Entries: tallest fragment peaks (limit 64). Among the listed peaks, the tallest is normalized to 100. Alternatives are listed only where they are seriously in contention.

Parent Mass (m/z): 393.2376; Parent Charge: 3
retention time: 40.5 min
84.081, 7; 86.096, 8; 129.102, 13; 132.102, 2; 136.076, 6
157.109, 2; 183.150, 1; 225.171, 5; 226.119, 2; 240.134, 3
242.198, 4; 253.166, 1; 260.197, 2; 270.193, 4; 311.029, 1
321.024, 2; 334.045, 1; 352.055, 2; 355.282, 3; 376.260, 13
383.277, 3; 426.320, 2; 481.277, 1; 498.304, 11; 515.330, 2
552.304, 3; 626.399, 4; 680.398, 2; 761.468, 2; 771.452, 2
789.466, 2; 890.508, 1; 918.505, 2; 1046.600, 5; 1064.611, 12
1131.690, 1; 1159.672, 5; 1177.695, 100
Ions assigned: 132.10 [y1 +I], 260.20 [y2 +K], 552.30 [y4 +YE], 680.40 [y5 +K], 270.19 [b2 +RI], 383.28 [b3 +I], 498.30 [b4 +D], 626.40 [b5 +K], 789.47 [b6 +Y], 918.51 [b7 +E], 1046.60 [b8 +K], 253.17 [b2-NH3], 481.28 [b4-NH3], 771.45 [b6-H2O], 242.20 [a2], 355.28 [a3], 761.47 [a6], 890.51 [a7], 1177.70 [precursor], 84.08 [imm(K-NH3)], 86.10 [imm(L/I)], 136.08 [imm(Y)]
Proposed peptides:
#1 RIIDKYEKI: 0.99
Modifications: none; Calculated mass: 1176.6867 Da; Error: +3.7 ppm; Explained intensity: 72%; Protein: Nucleolar complex protein 3 homolog (NOC3L, Q8WTT2); Organism: Homo sapiens; Measured neutral mass: 1176.691 Da; Stretches of unproven order: R1-I2

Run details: Sample organism: Homo sapiens. Recorded for this sample: run type: fraction series; strain: SK-N-MC expressing HLA-A*02:01; material: cells; health: Ewing sarcoma; treatment: untreated; extract: HLA class I peptides (bb7.2 immunoprecipitation); fraction: 6. These peptides were analyzed without prior protease digestion. The peptides were measured on Orbitrap Fusion.